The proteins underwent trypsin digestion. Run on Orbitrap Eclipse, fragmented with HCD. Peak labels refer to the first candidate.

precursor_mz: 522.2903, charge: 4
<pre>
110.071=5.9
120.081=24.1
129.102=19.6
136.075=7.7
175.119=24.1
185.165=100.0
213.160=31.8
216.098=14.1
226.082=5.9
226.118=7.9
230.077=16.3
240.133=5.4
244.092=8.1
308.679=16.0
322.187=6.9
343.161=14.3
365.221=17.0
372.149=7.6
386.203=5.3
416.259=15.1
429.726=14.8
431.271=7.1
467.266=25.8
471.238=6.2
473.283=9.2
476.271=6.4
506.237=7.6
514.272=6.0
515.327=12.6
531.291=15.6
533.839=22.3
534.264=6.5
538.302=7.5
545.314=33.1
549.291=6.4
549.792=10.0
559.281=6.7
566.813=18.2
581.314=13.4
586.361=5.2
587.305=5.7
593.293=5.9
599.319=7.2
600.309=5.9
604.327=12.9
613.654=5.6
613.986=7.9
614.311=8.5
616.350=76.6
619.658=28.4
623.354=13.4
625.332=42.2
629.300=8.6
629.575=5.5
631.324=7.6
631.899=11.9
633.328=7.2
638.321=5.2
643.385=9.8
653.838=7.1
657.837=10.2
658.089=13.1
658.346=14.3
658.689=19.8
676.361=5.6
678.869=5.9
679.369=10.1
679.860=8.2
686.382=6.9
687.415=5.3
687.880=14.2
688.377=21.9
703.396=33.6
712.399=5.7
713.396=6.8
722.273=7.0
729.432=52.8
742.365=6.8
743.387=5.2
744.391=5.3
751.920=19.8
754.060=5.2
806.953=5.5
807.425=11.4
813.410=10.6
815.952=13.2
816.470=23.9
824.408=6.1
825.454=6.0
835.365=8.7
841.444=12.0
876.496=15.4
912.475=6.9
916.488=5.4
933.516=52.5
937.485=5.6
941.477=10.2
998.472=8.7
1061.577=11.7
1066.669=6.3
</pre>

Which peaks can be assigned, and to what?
{"y1 +R": 175.12, "y3 +QK": 431.27, "y4 +N": 545.31, "y5 +A": 616.35, "y5++": 308.68, "y6 +L": 729.43, "y6++": 365.22, "y7 +F": 876.50, "y8 +G": 933.52, "y8++": 467.27, "y9 +Q": 1061.58, "y9++": 531.29, "y10++ +A": 566.81, "y11++ +L": 623.35, "y12++ +E": 687.88, "y13++ +K": 751.92, "y14++ +Q": 815.95, "y16++ +NE": 937.49, "y16+++": 625.33, "y17+++ +V": 658.35, "b2 +LV": 213.16, "b6": 712.40, "b7 +E": 841.44, "b12++": 679.37, "y5-NH3": 599.32, "y8-NH3": 916.49, "y12-H2O++": 678.87, "y14-H2O++": 806.95, "b7-NH3": 824.41, "a2": 185.17, "int. NE-CO": 216.10, "int. NE-H2O": 226.08, "int. NE": 244.09, "int. VNE": 343.16, "int. NEQ": 372.15, "int. EQK": 386.20, "Imm-F": 120.08, "y12++ 13C": 688.38}

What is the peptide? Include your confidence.
1. LVNEQKELAQGFLANQKR | 0.99
Further peaks fit a co-eluting peptide: DTM(+15.99)RDSLSQVLQR, charge 3, m/z 522.26; its peaks: y3 416.26, y4 515.33, y5 643.39, b6 722.27